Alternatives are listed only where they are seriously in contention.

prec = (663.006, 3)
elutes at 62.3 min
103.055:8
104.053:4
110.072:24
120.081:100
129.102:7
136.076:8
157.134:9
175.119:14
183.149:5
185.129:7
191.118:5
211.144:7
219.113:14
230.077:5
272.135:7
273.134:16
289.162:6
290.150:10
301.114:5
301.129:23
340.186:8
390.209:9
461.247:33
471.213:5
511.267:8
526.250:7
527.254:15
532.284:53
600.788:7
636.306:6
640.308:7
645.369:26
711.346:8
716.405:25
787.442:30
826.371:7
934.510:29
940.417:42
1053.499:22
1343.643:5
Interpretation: HYPLEADNIFAAIAATNR
Posterior probability: 99%
PTMs: none
Molecular formula: C89H135N25O27
Monoisotopic mass: 1985.9959 Da
Bond coverage: 15 of 17
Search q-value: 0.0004
Species: Escherichia coli
Observed mass: 1985.996 Da
Annotation: 110.07 is imm. H | 120.08 is imm. F | 136.08 is imm. Y | 157.13 is internal-AI-CO | 175.12 is y(1) | 183.15 is internal-PL-CO | 185.13 is internal-AI | 191.12 is internal-FA-CO | 211.14 is internal-PL | 219.11 is internal-FA | 230.08 is internal-DN | 272.14 is y(2)-NH3 | 273.13 is a(2) | 289.16 is y(2) | 290.15 is internal-FAA | 301.11 is internal-ADN | 301.13 is b(2) | 340.19 is internal-PLE | 390.21 is y(3) | 461.25 is y(4) | 511.27 is b(4) | 526.25 is internal-PLEAD | 527.25 is b(9)++ | 532.28 is y(5) | 600.79 is b(10)++ | 636.31 is b(11)++ | 640.31 is b(5) | 645.37 is y(6) | 711.35 is b(6) | 716.41 is y(7) | 787.44 is y(8) | 826.37 is b(7) | 934.51 is y(9) | 940.42 is b(8) | 1053.50 is b(9)

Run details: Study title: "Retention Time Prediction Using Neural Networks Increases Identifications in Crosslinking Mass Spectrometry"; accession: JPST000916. The sample analysed here came from Escherichia coli. Conditions of this sample: strain: K-12 BW25113; material: cell lysate (soluble high molecular weight proteome); treatment: crosslinked with disuccinimidyl suberate; extract: SEC fractions pooled, SCX and hSAX fractionation; fraction: SCX 18, hSAX 10. Protease used: trypsin. The data come from Q Exactive.